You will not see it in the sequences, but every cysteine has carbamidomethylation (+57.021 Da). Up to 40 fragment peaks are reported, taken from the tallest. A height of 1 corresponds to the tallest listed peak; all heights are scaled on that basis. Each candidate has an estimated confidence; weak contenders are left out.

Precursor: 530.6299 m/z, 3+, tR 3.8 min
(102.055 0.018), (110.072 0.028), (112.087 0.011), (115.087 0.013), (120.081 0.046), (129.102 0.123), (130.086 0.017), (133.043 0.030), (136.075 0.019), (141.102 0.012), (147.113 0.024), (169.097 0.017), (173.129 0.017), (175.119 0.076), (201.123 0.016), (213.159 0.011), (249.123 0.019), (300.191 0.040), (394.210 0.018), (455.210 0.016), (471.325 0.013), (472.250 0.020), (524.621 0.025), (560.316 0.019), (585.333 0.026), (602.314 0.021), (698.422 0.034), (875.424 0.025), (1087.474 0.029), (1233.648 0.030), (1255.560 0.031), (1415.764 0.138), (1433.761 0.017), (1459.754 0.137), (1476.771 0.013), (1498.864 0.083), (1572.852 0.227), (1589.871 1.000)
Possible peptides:
* LSRDLICLCRKR (0.99)
Theoretical neutral mass: 1588.8654 Da | Precursor error: +1.6 ppm | Precursor neutral mass: 1588.868 Da
Explained peaks:
mz,ion
112.087,immonium R-17
133.043,immonium C(cam)
173.129,a_2
175.119,y_1
201.123,b_2
472.250,b_4
524.621,prec-18^3
585.333,b_5
602.314,y_4-17
698.422,b_6
875.424,y_6-17
1233.648,y_9
1415.764,b_11
1459.754,y_11-17
1476.771,y_11
1589.871,prec

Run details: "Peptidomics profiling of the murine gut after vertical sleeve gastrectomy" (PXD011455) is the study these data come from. The sample analysed here came from Mus musculus. Conditions of this sample: extract: 80% acetonitrile supernatant, HLB solid phase extraction, reduced and alkylated peptides. Note that the peptides were measured with no protease digestion. Instrument of acquisition: Q Exactive.